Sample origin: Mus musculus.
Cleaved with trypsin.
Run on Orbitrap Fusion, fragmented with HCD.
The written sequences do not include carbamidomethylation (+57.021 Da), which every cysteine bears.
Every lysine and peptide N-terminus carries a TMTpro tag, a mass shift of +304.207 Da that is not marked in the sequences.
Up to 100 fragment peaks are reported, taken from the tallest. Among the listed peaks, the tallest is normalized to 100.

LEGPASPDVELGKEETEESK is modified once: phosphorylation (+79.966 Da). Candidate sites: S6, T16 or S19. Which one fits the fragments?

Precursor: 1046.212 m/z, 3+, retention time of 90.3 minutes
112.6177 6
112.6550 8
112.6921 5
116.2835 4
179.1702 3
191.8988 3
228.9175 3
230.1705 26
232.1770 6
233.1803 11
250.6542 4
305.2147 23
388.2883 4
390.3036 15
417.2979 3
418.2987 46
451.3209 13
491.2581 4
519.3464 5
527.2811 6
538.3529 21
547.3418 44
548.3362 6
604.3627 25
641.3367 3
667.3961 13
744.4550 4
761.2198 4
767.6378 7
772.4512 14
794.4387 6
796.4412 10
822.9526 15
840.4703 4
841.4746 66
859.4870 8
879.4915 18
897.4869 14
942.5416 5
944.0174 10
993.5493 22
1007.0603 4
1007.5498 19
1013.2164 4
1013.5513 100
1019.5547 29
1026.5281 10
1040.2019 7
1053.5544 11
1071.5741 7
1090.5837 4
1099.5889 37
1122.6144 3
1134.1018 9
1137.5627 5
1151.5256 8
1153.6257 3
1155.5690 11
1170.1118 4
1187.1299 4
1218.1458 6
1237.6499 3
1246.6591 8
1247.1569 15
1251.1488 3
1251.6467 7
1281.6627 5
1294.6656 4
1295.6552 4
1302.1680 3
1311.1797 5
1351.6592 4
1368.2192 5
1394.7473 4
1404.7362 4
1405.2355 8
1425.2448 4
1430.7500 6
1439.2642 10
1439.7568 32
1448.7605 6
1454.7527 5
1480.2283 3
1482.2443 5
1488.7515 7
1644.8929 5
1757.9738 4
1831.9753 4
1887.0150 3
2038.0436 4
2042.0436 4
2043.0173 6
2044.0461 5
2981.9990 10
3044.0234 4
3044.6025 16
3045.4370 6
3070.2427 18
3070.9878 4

It sits on S6: LEGPAS(ph)PDVELGKEETEESK. ion(s): y9 2+ at 822.9526, y12 2+ at 993.5493 and y14 2+ at 1099.5889 | fits: S6 | does not fit: T16. With the modification on S6 there is a fit to y2 at 538.3529, y12 2+ at 993.5493 and y14 2+ at 1099.5889; with it on S19 there is not.

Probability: 99%
Assigned peaks: 451.3209: y1 +K, 538.3529: y2 +S, 667.3961: y3 +E, 796.4412: y4 +E, 897.4869: y5 +T, 1026.5281: y6 +E, 1155.5690: y7 +E, 794.4387: y8 2+ +K, 1644.8929: y9 +G, 822.9526: y9 2+, 1757.9738: y10 +L, 879.4915: y10 2+, 1887.0150: y11 +E, 944.0174: y11 2+, 993.5493: y12 2+ +V, 1099.5889: y14 2+ +PD, 1295.6552: y18 2+, 418.2987: b1 +L, 547.3418: b2 +E, 604.3627: b3 +G, 772.4512: b5 +PA, 1151.5256: b8 +S(ph)PD, 1137.5627: y7-H2O, 1090.5837: y14-H2O 2+, 1134.1018: y15-H3PO4 2+, 1218.1458: y17-H3PO4 2+, 1246.6591: y18-H3PO4 2+, 1311.1797: y19-H3PO4 2+, 1351.6592: y19-NH3 2+, 841.4746: b6-H3PO4, 1053.5544: b8-H3PO4, 1281.6627: b10-H3PO4, 1394.7473: b11-H3PO4, 942.5416: b13-H3PO4 2+, 1007.0603: b14-H3PO4 2+, 1071.5741: b15-H3PO4 2+, 1251.1488: b18-H3PO4 2+, 1294.6656: b19-H3PO4 2+, 390.3036: a1, 519.3464: a2, 744.4550: a5, 1013.5513: prec-H3PO4 3+, 1040.2019: prec-H2O 3+, 305.2147: whole tag, 1247.1569: y18-H3PO4 2+ 13C, 1251.6467: b18-H3PO4 2+ 13C